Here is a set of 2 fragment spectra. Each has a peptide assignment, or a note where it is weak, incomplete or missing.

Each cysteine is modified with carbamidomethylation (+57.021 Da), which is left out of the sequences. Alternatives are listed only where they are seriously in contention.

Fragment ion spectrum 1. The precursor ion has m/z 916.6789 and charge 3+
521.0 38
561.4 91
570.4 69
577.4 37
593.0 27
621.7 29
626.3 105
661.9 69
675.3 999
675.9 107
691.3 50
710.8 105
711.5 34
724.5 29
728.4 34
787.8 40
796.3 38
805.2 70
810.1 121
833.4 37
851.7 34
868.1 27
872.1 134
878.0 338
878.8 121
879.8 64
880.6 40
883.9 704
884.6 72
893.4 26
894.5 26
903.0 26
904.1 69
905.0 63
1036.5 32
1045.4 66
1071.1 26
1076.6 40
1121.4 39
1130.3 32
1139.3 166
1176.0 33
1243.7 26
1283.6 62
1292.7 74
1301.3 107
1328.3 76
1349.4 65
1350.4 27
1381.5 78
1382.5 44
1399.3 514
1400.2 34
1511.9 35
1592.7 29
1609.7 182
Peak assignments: 521.0 = y9-H3PO4^2 | 561.4 = y5 | 626.3 = y11-H3PO4^2 | 661.9 = y12-H3PO4^2 | 675.3 = y11^2 | 710.8 = y12^2 | 728.4 = y6 | 810.1 = y14^2 | 883.9 = precursor-H3PO4^3 | 1045.4 = b18-H3PO4^2 | 1121.4 = y9-H2O | 1130.3 = b9 | 1139.3 = y9 | 1301.3 = b22^2 | 1328.3 = b11 | 1349.4 = y11 | 1350.4 = y11 13C | 1399.3 = b12 | 1400.2 = b12 13C | 1609.7 = b14
Peptide: YAY(+79.97)FNGCSSPTAPLS(+79.97)PM(+15.99)S(+79.97)PPGYK
How sure: 35%
Other contenders: Y(+79.97)AYFNGCSSPTAPLS(+79.97)PM(+15.99)S(+79.97)PPGYK 25%; YAYFNGCSS(+79.97)PTAPLS(+79.97)PM(+15.99)S(+79.97)PPGYK 25%
Too few site-determining ions to place the modification firmly.
Measured neutral mass: 2747.015 Da

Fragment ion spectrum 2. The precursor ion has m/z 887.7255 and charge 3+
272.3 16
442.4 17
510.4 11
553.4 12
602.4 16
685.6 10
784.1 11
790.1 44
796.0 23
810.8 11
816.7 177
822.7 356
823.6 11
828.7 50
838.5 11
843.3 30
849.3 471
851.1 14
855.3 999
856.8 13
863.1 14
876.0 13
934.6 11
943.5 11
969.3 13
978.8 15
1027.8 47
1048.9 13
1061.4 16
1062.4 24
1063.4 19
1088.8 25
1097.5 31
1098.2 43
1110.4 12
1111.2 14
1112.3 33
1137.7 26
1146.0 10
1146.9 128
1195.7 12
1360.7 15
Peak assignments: 855.3 = precursor-H3PO4^3 | 1027.8 = b19-H3PO4^2 | 1062.4 = b10 | 1112.3 = b20^2 | 1146.9 = b21-H3PO4^2 | 1360.7 = b13-H3PO4
Peptide: ARVDHGAEIITQS(+79.97)PSRS(+79.97)SVAS(+79.97)PR
How sure: 40%
Other contenders: ARVDHGAEIITQS(+79.97)PSRSS(+79.97)VAS(+79.97)PR 35%; ARVDHGAEIITQS(+79.97)PS(+79.97)RSSVAS(+79.97)PR 10%
Too few site-determining ions to place the modification firmly.
Measured neutral mass: 2660.155 Da

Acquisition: Species: Mus musculus. The study asks whether chitinase-like protein 3 (CHIL3), secreted by endothelial colony-forming cells, acts as a niche factor for neural stem cells. Mouse secondary neurospheres were cultured with recombinant CHIL3 or with control medium plus FGF-2 and EGF for 3 or 7 days, and their phosphoproteomes were compared by label-free nanoLC-MS/MS. Proteins extracted from secondary neurospheres, digested, phosphopeptides enriched by HAMMOC (hydroxy acid-modified metal oxide chromatography), label-free nanoLC-MS/MS on LTQ Orbitrap, Mascot search, phosphopeptide peak areas clustered. Protease: trypsin. These spectra were measured on LTQ Orbitrap. Fragments were measured at unit resolution, so match them within 0.5 m/z.